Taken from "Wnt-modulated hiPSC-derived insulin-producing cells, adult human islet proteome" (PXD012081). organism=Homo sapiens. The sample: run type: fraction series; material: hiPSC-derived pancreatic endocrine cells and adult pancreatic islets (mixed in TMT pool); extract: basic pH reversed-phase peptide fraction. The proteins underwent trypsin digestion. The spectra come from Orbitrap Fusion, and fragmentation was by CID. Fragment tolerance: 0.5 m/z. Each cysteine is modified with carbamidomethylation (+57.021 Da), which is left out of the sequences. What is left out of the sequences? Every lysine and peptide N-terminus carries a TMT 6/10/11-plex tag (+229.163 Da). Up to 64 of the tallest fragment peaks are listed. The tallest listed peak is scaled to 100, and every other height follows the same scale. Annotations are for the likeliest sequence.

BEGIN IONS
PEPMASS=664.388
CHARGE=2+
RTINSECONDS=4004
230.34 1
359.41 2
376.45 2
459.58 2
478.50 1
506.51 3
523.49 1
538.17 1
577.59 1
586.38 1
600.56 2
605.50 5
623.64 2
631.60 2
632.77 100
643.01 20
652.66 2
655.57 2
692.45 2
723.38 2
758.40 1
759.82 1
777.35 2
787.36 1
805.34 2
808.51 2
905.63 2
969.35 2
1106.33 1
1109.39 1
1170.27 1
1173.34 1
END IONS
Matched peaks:
  605.50 b3
  376.45 y1
  723.38 y4
  655.57 prec-H2O^2+
Peptide matches:
- EFVSIM[Oxidation]K (confidence 90%)
PTMs: oxidation on M6 | Chemical formula: C55[13C]8H104N10[15N]2O16S | Intensity explained: 7% | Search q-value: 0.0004 | Organism: Homo sapiens | Precursor neutral mass: 1326.761 Da